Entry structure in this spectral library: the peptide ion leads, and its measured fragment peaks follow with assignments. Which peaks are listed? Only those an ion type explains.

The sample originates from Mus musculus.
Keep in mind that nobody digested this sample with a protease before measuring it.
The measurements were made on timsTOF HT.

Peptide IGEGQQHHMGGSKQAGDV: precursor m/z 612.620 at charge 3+
<peaks>
300.156 58 [b3]
435.703 36 [b8-17^2+]
444.212 110 [b8^2+]
509.731 42 [b9^2+]
510.228 44 [b9^2+ isotope]
512.909 41 [y15^3+]
543.761 108 [y11^2+]
574.926 497 [y17^3+]
601.273 91 [b12-18^2+]
606.620 208 [precursor-18^3+]
606.951 316 [precursor-17^3+]
667.311 43 [y13-18^2+]
674.325 38 [b13^2+]
731.333 43 [y14-18^2+]
738.335 57 [b14^2+]
740.339 72 [y14^2+]
768.854 250 [y15^2+]
769.359 296 [y15^2+ isotope]
818.398 147 [y9]
824.373 59 [y16-18^2+]
833.380 156 [y16^2+]
833.874 209 [y16^2+ isotope]
861.884 1000 [y17^2+]
</peaks>
Posterior probability: 99%

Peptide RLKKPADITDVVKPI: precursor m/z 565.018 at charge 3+
<peaks>
229.153 738 [y2]
405.254 149 [b7^2+]
461.794 327 [b8^2+]
512.319 226 [b9^2+]
526.384 99 [b4]
559.011 88 [precursor-18^3+]
560.825 84 [b10-18^2+]
569.834 508 [b10^2+]
610.365 82 [b11-18^2+]
619.368 880 [b11^2+]
668.900 1000 [b12^2+]
732.947 384 [b13^2+]
771.454 125 [y7]
</peaks>
Posterior probability: 99%